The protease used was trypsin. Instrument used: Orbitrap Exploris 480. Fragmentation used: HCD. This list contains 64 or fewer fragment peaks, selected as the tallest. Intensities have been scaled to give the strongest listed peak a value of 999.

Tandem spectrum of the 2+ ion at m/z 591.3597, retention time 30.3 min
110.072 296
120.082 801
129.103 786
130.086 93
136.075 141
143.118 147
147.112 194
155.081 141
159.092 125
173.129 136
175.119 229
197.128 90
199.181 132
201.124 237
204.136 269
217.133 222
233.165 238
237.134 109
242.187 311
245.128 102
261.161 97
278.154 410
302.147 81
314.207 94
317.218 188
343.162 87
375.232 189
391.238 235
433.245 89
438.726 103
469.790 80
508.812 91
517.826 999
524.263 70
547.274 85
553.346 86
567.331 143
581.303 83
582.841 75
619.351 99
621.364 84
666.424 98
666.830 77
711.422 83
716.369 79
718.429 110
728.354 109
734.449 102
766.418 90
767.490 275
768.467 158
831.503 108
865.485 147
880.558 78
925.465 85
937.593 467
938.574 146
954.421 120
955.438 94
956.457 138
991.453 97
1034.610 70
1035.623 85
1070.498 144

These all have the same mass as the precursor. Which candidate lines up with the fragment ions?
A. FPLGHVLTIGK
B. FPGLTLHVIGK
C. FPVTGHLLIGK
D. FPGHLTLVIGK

Result: B, FPGLTLHVIGK.

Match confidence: almost certain
Fragment annotation:
| m/z | ion |
|---|---|
| 517.826 | y10++ |
| 120.082 | imm(F) |
| 129.103 | y1-H2O |
| 937.593 | y9 |
| 110.072 | imm(H) |
| 767.490 | y7 |
| 204.136 | y2 |
| 217.133 | a2 |
| 147.112 | y1 |
| 375.232 | y7-H2O++ |
| 317.218 | y3 |
| 865.485 | b8 |
| 155.081 | int PG |
| 237.134 | int HV |
| 245.128 | b2 |
| 619.351 | int PGLTLH |
| 666.424 | y6 |
| 130.086 | y1-NH3 |
| 508.812 | y10-H2O++ |
| 766.418 | b7 |
| 433.245 | b8++ |
| 553.346 | y5 |
| 302.147 | b3 |
| 880.558 | y8 |
| 582.841 | prec-NH3++ |